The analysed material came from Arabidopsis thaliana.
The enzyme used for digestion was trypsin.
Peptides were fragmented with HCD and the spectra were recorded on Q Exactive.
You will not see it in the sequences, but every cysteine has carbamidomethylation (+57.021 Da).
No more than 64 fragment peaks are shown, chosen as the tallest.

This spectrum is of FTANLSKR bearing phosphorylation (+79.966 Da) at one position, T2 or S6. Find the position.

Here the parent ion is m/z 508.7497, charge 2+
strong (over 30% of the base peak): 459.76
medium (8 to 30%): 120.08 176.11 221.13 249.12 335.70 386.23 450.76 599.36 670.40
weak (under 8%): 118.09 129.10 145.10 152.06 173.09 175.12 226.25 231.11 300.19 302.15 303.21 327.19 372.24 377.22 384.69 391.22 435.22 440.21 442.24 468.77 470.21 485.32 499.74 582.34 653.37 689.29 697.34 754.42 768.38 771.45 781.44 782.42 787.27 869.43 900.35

The ions b2 at 249.12, y6++ at 384.69 and y6 at 768.38 fit S6 and not T2. Modified at S6: FTANLS(ph)KR.

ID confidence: 0.99
Fragment assignments: y1 175.12, y2 303.21, y3 470.21, y5 697.34, y6 768.38, y6++ 384.69, y7 869.43, y7++ 435.22, b2 249.12, y3-H3PO4 372.24, y4-H3PO4 485.32, y5-H3PO4 599.36, y5-H3PO4++ 300.19, y6-H3PO4 670.40, y6-H3PO4++ 335.70, y7-H3PO4 771.45, y7-H3PO4++ 386.23, b2-H2O 231.11, b3-H2O 302.15, a2 221.13, precursor-H3PO4++ 459.76, precursor-H2O++ 499.74, internal TA-CO 145.10, internal TA 173.09, imm(F) 120.08